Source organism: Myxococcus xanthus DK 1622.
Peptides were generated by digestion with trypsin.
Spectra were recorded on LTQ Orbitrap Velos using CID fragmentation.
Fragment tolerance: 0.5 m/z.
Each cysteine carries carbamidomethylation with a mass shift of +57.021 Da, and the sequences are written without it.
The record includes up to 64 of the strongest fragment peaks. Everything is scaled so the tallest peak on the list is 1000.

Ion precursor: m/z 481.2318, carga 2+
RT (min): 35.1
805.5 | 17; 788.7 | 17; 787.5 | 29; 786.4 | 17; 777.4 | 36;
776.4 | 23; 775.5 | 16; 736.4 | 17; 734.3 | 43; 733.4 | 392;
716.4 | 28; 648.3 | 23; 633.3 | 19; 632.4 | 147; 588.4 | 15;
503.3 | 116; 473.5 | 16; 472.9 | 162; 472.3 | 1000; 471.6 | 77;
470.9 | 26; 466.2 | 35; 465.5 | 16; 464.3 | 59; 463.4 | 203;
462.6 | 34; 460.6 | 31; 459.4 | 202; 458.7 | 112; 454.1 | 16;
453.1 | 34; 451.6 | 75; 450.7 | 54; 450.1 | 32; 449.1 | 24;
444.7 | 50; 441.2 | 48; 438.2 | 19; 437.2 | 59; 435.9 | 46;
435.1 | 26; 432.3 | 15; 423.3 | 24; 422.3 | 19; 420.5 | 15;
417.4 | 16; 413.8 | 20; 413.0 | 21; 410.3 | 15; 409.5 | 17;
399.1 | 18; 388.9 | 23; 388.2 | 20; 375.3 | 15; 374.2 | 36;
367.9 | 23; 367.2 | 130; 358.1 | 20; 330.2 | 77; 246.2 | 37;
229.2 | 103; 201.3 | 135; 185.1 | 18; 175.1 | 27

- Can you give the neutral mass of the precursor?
  960.449 Da, the result of (m/z minus 1.00728) times 2.

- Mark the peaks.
  - 472.3: precursor-H2O++
- 733.4: y6
- 459.4: b4
- 632.4: y5
- 201.3: a2
- 367.2: y6++
- 503.3: y4
- 229.2: b2
- 330.2: b3
- 441.2: b4-H2O
- 734.3: y6 isotope
- 246.2: y2
- 374.2: y3
- 787.5: b7
- 175.1: y1
- 633.3: y5 isotope

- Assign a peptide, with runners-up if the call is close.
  {"DLTEEQAR": "99%"}

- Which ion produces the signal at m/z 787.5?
  The peak at m/z 787.5 is b7: the first 7 residues (DLTEEQA), charge 1+.